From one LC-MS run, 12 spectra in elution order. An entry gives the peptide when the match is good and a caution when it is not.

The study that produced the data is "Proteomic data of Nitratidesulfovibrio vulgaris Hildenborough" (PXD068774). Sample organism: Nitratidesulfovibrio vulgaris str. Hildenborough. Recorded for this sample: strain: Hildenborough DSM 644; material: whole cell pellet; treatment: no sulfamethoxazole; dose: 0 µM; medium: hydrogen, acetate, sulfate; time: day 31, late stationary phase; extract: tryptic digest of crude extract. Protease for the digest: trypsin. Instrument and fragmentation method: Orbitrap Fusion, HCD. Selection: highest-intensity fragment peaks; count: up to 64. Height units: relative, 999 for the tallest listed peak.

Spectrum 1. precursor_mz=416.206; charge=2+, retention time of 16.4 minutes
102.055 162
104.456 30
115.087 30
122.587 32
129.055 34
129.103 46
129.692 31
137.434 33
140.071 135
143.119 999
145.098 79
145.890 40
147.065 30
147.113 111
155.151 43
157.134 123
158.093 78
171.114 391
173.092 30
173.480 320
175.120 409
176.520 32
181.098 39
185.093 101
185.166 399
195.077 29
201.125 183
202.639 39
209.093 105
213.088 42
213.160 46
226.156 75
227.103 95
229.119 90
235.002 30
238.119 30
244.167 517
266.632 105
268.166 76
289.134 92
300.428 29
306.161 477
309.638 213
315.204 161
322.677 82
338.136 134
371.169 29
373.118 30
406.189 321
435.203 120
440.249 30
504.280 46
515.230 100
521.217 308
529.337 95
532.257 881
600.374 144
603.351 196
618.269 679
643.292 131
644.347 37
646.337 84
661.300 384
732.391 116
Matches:
1. AVEPEMR (prob. 99%)
Calculated monoisotopic mass: 830.3956 Da | Matched intensity: 47%
Peak labels: 143.119 is a2, 532.257 is y4, 306.161 is y2, 175.120 is y1, 171.114 is b2, 661.300 is y5, 201.125 is internal VE-CO, 102.055 is E immonium, 643.292 is y5-H2O, 435.203 is y3, 266.632 is y4 2+, 209.093 is internal EP-H2O, 515.230 is y4-NH3, 227.103 is internal EP, 289.134 is y2-NH3, 229.119 is internal VE, 158.093 is y1-NH3

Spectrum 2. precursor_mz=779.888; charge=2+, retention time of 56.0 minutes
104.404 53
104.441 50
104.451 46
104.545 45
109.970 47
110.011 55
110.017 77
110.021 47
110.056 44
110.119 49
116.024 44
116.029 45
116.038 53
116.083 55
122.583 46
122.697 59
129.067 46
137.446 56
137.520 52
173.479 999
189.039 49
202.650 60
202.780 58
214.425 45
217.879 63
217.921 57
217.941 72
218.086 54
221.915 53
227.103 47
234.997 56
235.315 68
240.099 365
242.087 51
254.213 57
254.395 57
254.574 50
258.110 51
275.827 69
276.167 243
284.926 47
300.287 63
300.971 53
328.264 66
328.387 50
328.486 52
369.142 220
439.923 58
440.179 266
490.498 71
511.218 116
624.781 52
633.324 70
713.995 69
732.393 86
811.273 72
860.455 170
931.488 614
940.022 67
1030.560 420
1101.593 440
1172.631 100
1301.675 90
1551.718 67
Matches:
1. EQEAAVAQVIEDTR (prob. 99%)
Calculated monoisotopic mass: 1557.7635 Da | Matched intensity: 47%
Peak labels: 931.488 is y8, 1101.593 is y10, 1030.560 is y9, 240.099 is b2-H2O, 440.179 is b4-H2O, 276.167 is y2, 369.142 is b3-H2O, 860.455 is y7, 511.218 is b5-H2O, 1172.631 is y11, 1301.675 is y12, 732.393 is y6, 633.324 is y5, 258.110 is b2

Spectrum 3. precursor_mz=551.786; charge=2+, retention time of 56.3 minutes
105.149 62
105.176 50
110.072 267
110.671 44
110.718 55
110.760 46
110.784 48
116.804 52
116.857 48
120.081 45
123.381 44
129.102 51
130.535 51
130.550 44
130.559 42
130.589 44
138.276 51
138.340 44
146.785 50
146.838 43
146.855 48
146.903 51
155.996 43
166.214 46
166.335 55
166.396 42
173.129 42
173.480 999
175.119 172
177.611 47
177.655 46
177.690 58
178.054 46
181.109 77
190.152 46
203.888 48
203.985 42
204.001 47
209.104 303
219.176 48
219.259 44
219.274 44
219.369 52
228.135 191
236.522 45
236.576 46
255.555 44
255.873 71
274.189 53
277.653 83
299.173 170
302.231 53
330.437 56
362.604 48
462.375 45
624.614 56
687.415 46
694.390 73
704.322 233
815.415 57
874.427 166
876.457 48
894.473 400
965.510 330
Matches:
1. HAAETSIFAR (prob. 90%)
Calculated monoisotopic mass: 1101.5567 Da | Matched intensity: 29%
Peak labels: 894.473 is y8, 965.510 is y9, 209.104 is b2, 110.072 is H immonium, 175.119 is y1, 181.109 is a2, 694.390 is y6, 876.457 is y8-H2O, 120.081 is F immonium

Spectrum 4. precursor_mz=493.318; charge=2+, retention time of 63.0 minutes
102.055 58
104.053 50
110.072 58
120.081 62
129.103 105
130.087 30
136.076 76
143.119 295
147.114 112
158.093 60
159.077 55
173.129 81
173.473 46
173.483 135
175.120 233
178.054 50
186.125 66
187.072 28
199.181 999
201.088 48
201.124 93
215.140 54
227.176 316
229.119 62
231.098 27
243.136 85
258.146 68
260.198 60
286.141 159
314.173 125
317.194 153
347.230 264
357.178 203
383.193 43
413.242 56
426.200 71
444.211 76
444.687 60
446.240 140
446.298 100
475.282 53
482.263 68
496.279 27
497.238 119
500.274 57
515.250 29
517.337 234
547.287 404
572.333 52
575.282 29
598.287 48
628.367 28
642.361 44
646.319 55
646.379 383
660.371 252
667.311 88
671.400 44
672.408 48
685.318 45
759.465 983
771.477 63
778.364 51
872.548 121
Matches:
1. LIIEAVSLK (prob. 99%)
Calculated monoisotopic mass: 984.6219 Da | Matched intensity: 54%
Peak labels: 199.181 is a2, 759.465 is y7, 646.379 is y6, 227.176 is b2, 347.230 is y3, 517.337 is y5, 314.173 is internal IEA, 872.548 is y8, 147.114 is y1, 129.103 is y1-H2O, 446.298 is y4, 201.124 is internal SL, 243.136 is internal IE, 173.129 is internal SL-CO, 258.146 is internal AVS, 260.198 is y2, 102.055 is E immonium, 413.242 is internal IEAV, 215.140 is y4-NH3 2+, 201.088 is internal EA, 130.087 is y1-NH3, 628.367 is y6-H2O

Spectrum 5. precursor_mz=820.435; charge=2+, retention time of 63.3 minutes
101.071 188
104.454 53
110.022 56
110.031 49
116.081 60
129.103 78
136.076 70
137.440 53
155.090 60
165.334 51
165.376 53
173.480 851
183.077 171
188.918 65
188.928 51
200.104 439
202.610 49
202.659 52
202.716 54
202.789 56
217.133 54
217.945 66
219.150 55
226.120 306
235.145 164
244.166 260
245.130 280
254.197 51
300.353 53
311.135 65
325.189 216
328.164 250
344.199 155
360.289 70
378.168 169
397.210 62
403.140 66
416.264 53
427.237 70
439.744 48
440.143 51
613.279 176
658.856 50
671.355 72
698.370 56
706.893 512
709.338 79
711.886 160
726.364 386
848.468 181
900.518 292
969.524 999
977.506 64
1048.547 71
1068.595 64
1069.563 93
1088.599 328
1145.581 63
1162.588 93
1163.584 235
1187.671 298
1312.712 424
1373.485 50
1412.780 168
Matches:
1. AQQPFVPINC[Carbamidomethyl]GAIPK (prob. 90%)
Calculated monoisotopic mass: 1638.8552 Da | Matched intensity: 36%
Peak labels: 969.524 is y9, 200.104 is b2, 1312.712 is y12, 244.166 is y2, 328.164 is b3, 325.189 is internal PIN, 101.071 is Q immonium, 613.279 is internal PINC[Carbamidomethyl]GA, 183.077 is b2-NH3, 344.199 is internal PFV, 129.103 is y1-H2O, 671.355 is b6, 403.140 is internal NC[Carbamidomethyl]GA, 311.135 is b3-NH3, 1068.595 is y10

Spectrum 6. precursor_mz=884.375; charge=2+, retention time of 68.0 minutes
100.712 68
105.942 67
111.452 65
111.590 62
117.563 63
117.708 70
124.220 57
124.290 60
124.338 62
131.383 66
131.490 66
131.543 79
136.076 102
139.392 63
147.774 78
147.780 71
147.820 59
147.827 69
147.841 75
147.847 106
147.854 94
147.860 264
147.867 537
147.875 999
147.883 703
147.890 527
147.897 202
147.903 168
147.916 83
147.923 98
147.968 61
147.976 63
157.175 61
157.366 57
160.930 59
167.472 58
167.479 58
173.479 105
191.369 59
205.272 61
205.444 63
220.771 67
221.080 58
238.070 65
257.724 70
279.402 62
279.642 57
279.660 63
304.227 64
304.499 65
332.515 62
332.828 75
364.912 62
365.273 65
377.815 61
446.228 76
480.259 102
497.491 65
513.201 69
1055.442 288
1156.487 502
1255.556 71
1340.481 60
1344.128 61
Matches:
1. YAYDVTGC[Carbamidomethyl]GWDAAYR (prob. 90%)
Calculated monoisotopic mass: 1766.7359 Da | Matched intensity: 14%
Peak labels: 1156.487 is y10, 1055.442 is y9, 136.076 is Y immonium, 480.259 is y4, 1255.556 is y11, 513.201 is b4

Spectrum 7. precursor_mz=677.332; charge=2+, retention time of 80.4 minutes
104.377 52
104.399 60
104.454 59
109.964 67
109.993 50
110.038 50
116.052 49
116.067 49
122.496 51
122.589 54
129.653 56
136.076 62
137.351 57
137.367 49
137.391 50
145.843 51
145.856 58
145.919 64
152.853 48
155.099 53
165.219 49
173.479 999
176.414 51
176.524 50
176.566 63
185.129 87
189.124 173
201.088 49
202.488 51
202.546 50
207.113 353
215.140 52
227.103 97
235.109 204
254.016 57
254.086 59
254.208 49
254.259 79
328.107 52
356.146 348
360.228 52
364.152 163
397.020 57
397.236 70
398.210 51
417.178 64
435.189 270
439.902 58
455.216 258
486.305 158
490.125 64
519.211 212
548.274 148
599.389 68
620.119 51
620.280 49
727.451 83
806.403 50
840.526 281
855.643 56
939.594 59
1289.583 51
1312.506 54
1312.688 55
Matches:
1. SFEAIYPEEVVA (prob. 90%)
Calculated monoisotopic mass: 1352.6500 Da | Matched intensity: 35%
Peak labels: 207.113 is a2, 356.146 is internal PEE, 435.189 is b4, 455.216 is internal PEEV, 519.211 is internal YPEE, 235.109 is b2, 189.124 is y2, 364.152 is b3, 548.274 is b5, 417.178 is b4-H2O, 136.076 is Y immonium, 806.403 is y7

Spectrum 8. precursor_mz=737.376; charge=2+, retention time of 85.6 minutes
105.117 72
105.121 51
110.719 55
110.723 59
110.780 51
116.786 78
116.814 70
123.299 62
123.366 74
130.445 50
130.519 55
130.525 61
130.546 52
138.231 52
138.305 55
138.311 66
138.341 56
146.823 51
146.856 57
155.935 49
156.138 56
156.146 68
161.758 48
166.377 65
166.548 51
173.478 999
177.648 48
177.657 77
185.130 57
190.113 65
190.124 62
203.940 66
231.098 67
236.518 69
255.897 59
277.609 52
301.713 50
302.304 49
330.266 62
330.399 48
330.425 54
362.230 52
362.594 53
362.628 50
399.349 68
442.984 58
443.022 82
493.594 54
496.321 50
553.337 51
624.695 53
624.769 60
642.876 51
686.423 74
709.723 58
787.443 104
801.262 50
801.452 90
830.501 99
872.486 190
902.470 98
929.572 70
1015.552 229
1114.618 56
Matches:
1. TEEELADALDVLR (prob. 90%)
Calculated monoisotopic mass: 1472.7359 Da | Matched intensity: 9%
Peak labels: 872.486 is y8, 801.452 is y7, 686.423 is y6, 231.098 is b2, 1114.618 is y10

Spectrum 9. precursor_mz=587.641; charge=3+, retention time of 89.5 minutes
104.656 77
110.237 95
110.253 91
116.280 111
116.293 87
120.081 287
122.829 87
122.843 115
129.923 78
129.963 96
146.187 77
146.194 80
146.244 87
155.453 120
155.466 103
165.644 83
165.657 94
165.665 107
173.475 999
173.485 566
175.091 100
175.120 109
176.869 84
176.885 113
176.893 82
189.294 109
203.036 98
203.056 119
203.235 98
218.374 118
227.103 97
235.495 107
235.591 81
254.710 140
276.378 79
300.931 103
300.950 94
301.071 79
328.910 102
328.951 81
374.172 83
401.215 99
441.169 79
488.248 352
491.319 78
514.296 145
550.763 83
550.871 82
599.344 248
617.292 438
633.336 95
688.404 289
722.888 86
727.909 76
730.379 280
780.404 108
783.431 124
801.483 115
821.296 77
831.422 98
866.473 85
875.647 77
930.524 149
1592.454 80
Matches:
1. KLEDLPSFTLESPER (prob. 99%)
Calculated monoisotopic mass: 1759.8992 Da | Matched intensity: 23%
Peak labels: 617.292 is y5, 488.248 is y4, 120.081 is F immonium, 730.379 is y6, 599.344 is b5, 783.431 is b7, 175.120 is y1, 401.215 is y3, 831.422 is y7

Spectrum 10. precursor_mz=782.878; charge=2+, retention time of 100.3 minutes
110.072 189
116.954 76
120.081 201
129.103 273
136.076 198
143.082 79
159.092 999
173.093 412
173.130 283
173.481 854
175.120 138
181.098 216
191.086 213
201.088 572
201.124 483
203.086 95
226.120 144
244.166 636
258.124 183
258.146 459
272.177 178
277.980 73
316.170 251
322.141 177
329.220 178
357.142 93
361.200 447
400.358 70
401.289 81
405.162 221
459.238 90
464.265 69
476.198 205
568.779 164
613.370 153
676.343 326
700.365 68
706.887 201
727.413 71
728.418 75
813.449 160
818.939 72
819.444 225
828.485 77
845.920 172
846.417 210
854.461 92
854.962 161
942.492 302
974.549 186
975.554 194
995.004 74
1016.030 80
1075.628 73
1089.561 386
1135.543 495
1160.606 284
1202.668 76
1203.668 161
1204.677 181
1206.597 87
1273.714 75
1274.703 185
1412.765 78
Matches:
1. SMWAFELDANGVPK (prob. 90%)
Calculated monoisotopic mass: 1563.7392 Da | Matched intensity: 28%
Peak labels: 159.092 is W immonium, 244.166 is y2, 1089.561 is y10, 942.492 is y9, 1160.606 is y11, 129.103 is y1-H2O, 405.162 is b3, 191.086 is a2, 476.198 is b4, 120.081 is F immonium, 813.449 is y8, 700.365 is y7

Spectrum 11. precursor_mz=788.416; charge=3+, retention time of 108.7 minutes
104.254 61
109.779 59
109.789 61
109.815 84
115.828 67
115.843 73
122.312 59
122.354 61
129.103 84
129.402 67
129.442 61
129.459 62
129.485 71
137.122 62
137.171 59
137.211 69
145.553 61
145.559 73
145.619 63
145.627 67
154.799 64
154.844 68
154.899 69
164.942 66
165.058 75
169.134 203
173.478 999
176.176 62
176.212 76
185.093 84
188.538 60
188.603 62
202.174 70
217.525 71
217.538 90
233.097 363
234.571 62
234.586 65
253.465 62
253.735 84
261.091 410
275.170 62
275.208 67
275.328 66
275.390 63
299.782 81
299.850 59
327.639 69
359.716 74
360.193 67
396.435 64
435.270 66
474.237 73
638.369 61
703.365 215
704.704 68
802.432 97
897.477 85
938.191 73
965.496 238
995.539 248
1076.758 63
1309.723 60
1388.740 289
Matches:
1. EMLPVYNKPVVQYVVEEAQK (prob. 90%)
Calculated monoisotopic mass: 2362.2243 Da | Matched intensity: 33%
Peak labels: 261.091 is b2, 233.097 is a2, 1388.740 is y12, 995.539 is y17 2+, 965.496 is y8, 703.365 is y6, 802.432 is y7, 897.477 is y15 2+, 129.103 is y1-H2O, 474.237 is internal PVYN, 360.193 is internal PVY, 275.170 is y2

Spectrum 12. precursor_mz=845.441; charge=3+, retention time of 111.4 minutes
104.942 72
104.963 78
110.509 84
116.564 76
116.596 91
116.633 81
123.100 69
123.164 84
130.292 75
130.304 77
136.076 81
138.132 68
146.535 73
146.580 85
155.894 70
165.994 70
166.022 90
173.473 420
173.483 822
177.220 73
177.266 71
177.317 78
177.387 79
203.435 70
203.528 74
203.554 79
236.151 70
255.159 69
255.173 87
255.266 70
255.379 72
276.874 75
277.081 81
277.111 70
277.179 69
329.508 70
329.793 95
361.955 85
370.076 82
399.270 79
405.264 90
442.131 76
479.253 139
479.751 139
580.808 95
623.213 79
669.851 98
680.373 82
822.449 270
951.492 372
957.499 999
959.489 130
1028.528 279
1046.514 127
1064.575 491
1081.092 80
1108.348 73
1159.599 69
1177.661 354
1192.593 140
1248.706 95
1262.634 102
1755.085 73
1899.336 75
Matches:
1. EAEAYKGPSLIIAYAPC[Carbamidomethyl]INQGIR (prob. 60%)
Peak labels: 957.499 is y8, 1028.528 is y9, 479.751 is y8 2+ isotope, 479.253 is y8 2+, 1046.514 is b10, 1262.634 is y11, 136.076 is Y immonium, 1159.599 is b11